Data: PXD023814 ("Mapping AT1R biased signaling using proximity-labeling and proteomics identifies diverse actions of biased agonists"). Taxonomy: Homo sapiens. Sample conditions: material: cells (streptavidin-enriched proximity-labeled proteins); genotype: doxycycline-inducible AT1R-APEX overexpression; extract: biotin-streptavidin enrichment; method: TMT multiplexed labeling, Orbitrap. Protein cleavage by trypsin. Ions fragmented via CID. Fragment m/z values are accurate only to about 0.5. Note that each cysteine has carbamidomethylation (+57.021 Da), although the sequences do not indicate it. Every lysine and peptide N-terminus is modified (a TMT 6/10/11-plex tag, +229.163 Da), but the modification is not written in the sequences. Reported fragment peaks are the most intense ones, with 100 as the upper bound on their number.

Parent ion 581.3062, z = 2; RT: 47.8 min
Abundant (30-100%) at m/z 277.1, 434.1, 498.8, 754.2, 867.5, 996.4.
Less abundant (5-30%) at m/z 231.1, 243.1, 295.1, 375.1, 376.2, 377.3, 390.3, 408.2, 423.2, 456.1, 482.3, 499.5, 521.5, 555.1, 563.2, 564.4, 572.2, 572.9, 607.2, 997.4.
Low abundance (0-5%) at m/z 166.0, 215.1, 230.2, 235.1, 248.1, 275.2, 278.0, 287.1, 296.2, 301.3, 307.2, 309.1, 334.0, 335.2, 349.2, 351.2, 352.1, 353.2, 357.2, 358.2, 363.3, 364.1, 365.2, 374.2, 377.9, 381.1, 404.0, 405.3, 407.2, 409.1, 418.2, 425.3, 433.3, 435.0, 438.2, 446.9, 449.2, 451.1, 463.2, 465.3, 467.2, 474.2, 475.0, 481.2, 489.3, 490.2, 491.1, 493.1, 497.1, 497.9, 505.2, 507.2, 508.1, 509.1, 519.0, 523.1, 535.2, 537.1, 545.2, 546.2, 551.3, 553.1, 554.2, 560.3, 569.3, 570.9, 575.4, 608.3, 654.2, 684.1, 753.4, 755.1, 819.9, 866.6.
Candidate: DYVFIEF
How sure: near certain, 98%
Theoretical neutral mass: 1160.5957 Da
Explained intensity: 43%
Source protein: Prostaglandin E synthase 3 (PTGES3, Q15185)
Location: 13-19
Organism: Homo sapiens
Residues whose order the peaks leave open: D1-Y2
Peak labels: 867.5 b5; 277.1 y2-H2O; 996.4 b6; 754.2 b4; 295.1 y2; 607.2 b3; 572.2 prec-H2O 2+; 555.1 y4; 390.3 y3-H2O; 408.2 y3; 997.4 b6 isotope; 755.1 b4 isotope; 537.1 y4-H2O; 166.0 y1; 409.1 y3 isotope; 608.3 b3 isotope; 654.2 y5